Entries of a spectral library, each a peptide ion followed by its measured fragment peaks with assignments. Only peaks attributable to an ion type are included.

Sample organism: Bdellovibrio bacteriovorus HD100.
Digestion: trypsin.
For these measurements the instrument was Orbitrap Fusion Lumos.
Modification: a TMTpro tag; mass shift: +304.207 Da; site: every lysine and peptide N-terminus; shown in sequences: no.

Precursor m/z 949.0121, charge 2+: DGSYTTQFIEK
305.214: 382 intact tag
420.241: 865 b1
451.319: 999 y1
477.264: 156 b2
564.294: 440 b3
580.362: 792 y2
693.444: 512 y3
699.361: 145 a4
727.360: 483 b4
828.407: 299 b5
840.516: 458 y4
911.444: 141 b6-H2O
929.449: 292 b6
940.506: 383 parent-NH3(2+)
968.576: 208 y5
969.574: 223 y5+i
1057.511: 544 b7
1069.617: 250 y6
1170.667: 162 y7
1171.670: 179 y7+i
1176.580: 162 a8
1204.585: 439 b8
1205.583: 563 b8+i
1317.656: 389 b9
1318.659: 505 b9+i
Conf.: 0.99

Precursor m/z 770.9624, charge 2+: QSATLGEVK
305.214: 310 intact tag
405.278: 200 a1
433.272: 807 b1
451.319: 999 y1
520.305: 311 b2
550.387: 525 y2
563.349: 83 a3
591.341: 408 b3
679.430: 167 y3
692.389: 732 b4
736.452: 865 y4
761.957: 369 parent-H2O(2+)
762.449: 269 parent-NH3(2+)
777.477: 92 a5
787.463: 157 b5-H2O
805.473: 439 b5
849.533: 356 y5
862.495: 240 b6
950.584: 424 y6
991.534: 773 b7
1021.619: 242 y7
1090.601: 537 b8
1108.647: 600 y8
Conf.: 0.99

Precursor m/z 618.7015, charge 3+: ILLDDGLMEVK
233.095: 58 int. ME-CO
261.090: 152 int. ME
305.214: 104 intact tag
390.303: 61 a1
418.297: 298 b1
451.319: 999 y1
531.382: 373 b2
550.387: 496 y2
644.466: 251 b3
661.418: 97 y3-H2O
679.430: 380 y3
759.491: 399 b4
810.471: 129 y4
874.521: 79 b5
903.544: 113 a6
931.539: 660 b6
1044.626: 207 b7
Conf.: 0.99